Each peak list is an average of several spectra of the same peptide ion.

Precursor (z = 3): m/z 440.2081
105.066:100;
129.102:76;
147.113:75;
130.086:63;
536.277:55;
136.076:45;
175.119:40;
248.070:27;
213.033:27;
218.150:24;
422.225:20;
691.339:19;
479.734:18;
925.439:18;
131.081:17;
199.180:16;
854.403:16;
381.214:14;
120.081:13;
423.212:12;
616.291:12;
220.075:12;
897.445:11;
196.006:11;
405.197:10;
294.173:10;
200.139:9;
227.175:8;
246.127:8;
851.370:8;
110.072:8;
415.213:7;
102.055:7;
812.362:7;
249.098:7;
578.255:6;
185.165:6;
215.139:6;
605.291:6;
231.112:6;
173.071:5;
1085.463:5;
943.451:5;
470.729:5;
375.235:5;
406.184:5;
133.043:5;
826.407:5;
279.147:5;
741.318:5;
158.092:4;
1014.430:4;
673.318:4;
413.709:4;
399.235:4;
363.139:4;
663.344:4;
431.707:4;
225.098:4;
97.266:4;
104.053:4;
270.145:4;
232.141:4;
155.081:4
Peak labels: 129.102 y(1)-H2O, 147.113 y(1), 130.086 y(1)-NH3, 536.277 y(8)(2+), 136.076 Y immonium, 248.070 b(2), 218.150 y(2), 479.734 y(7)(2+), 381.214 y(3), 616.291 y(9)(2+), 220.075 a(2), 200.139 y(2)-H2O, 415.213 y(6)(2+), 102.055 E immonium, 578.255 internal-ERYE, 470.729 y(7)-H2O(2+), 133.043 C(cam) immonium, 673.318 y(5), 399.235 internal-LER
Proposed peptide: SC[Carbamidomethyl]LERYEYAK
Reliability: very high
Mods: carbamidomethylation on C2
Elemental formula: C57H87N15O19S
Calculated mass: 1317.6023 Da
Explained intensity: 48%
Backbone bonds with an ion: 8 of 9
Residues the ladder does not order: Y6-E7

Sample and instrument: Material from Escherichia coli was analysed. Precursors were fragmented using HCD.